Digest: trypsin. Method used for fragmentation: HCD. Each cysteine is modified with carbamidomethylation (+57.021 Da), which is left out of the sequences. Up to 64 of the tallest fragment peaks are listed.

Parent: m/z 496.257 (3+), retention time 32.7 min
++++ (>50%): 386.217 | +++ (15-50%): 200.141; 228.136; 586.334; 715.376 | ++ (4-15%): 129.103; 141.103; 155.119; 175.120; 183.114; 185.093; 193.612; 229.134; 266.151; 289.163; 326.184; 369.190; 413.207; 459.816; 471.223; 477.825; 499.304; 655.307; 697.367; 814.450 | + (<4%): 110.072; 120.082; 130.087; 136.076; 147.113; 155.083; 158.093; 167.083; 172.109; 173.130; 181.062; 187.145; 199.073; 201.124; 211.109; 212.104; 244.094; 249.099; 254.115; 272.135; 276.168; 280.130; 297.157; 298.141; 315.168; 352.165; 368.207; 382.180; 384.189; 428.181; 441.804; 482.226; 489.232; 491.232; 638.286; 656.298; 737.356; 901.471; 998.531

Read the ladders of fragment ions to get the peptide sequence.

In neutral form, the 3+ precursor at m/z 496.257 has a mass of 1485.749 Da.

y series from the C-terminal end, starting value H2O + H+ (19.018):
y1 175.120: +156.102 = R
y? 289.163: +114.043 = tentatively N, or G + G
y? 386.217: +97.054 = P
y? 499.304: +113.087 = L/I
y? 586.334: +87.030 = S
y? 715.376: +129.042 = E
y? 814.450: +99.074 = V
y? 901.471: +87.021 = S
y? 998.531: +97.060 = P
Delta (MH+ - last y): 488.23 = a gap, not read here

Reading the b ions from the N-terminus, with a proton (1.007) as the start:
b2 228.136: +227.129 = possibly A + R, or L/I + N, or Q + V
b3 315.168: +87.032 = S
b5 489.232: +174.064 = tentatively S + S

So far the sequence reads {227.129}S{174.064}PSVESLP{114.043}R, with masses in place of the unread parts. L = Leu or Ile.

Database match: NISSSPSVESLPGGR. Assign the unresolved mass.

NI accounts for the 227.129 gap (calc. 227.127).
SS accounts for the 174.064 gap (calc. 174.064).
GG accounts for the 114.043 gap (calc. 114.043).
Peptide mass: 1485.742 Da (calculated).

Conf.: very high, 99%
Labelled peaks: 155.083: internal PG; 158.093: y1-NH3; 167.083: internal SP-H2O; 173.130: internal IS-CO; 175.120: y1; 183.114: internal IS-H2O; 185.093: internal SP; 193.612: y4++; 200.141: a2; 201.124: internal IS; 211.109: b2-NH3; 212.104: internal PGG; 228.136: b2; 272.135: y3-NH3; 289.163: y3; 297.157: b3-H2O; 298.141: b3-NH3; 315.168: b3; 368.207: y4-H2O; 369.190: y4-NH3; 384.189: b4-H2O; 386.217: y4; 413.207: internal PSVE; 471.223: b5-H2O; 489.232: b5; 499.304: y5; 586.334: y6; 655.307: b7-H2O; 656.298: b7-NH3; 697.367: y7-H2O; 715.376: y7; 814.450: y8; 901.471: y9; 998.531: y10